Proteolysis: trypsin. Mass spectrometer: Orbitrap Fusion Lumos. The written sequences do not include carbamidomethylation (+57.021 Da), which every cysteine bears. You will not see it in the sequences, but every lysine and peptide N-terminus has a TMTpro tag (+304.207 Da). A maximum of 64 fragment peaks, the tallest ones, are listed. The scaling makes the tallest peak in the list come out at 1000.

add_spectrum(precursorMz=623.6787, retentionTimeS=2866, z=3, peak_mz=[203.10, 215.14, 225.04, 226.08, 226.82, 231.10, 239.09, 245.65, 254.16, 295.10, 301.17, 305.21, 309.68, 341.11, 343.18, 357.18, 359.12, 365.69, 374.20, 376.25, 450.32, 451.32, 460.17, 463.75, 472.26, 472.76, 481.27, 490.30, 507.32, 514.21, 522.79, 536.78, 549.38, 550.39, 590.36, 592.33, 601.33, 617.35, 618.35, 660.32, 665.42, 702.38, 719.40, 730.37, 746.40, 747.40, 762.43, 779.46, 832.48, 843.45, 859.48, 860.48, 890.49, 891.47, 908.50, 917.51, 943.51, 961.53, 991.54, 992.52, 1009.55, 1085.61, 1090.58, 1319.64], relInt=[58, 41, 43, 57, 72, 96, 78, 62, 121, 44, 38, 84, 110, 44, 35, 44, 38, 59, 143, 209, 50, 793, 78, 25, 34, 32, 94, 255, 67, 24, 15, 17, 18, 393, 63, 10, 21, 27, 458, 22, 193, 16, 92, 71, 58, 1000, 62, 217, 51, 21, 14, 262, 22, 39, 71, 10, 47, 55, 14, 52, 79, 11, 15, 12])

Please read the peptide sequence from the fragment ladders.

At charge 3+, a precursor m/z of 623.6787 gives a neutral mass of 1868.014 Da.

y ions read from the C-terminal end; the starting point is water plus a proton (19.018):
y1 451.32: +432.30 = K(+304.21)
y2 550.39: +99.07 = V
y3 665.42: +115.03 = D
y4 779.46: +114.04 = N
y5 908.50: +129.04 = E
y6 1009.55: +101.05 = T
Final y -> MH+: 859.47 = a gap, not read here

b ladder (N-terminus first), start = proton (1.007):
b1 376.25: +375.24 = A with the terminal +304.21
b2 490.30: +114.05 = N
b3 618.35: +128.05 = Q
b4 747.40: +129.05 = E
b5 860.48: +113.08 = L/I
b6 961.53: +101.05 = T
b7 1090.58: +129.05 = E
b9 1319.64: +229.06 = a gap (could be D + N, in either order)
How far from the last b ion to MH+ minus water? 531.37 = a gap (could be K(+304.21) + V, in either order)

Matched to ANQEITENDVK, 1868.014 Da calc. Caveat: nothing in these steps tells L from I.

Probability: 99%
Fragment ions: 203.10: internal TE-28 | 215.14: internal IT | 231.10: internal TE | 305.21: whole tag | 341.11: internal END-18 | 359.12: internal END | 376.25: b1 | 451.32: y1 | 460.17: internal TEND | 490.30: b2 | 550.39: y2 | 590.36: a3 | 601.33: b3-17 | 618.35: b3 | 665.42: y3 | 719.40: a4 | 730.37: b4-17 | 747.40: b4 | 762.43: y4-17 | 779.46: y4 | 832.48: a5 | 843.45: b5-17 | 860.48: b5 | 890.49: y5-18 | 891.47: y5-17 | 908.50: y5 | 943.51: b6-18 | 961.53: b6 | 991.54: y6-18 | 992.52: y6-17 | 1009.55: y6 | 1090.58: b7 | 1319.64: b9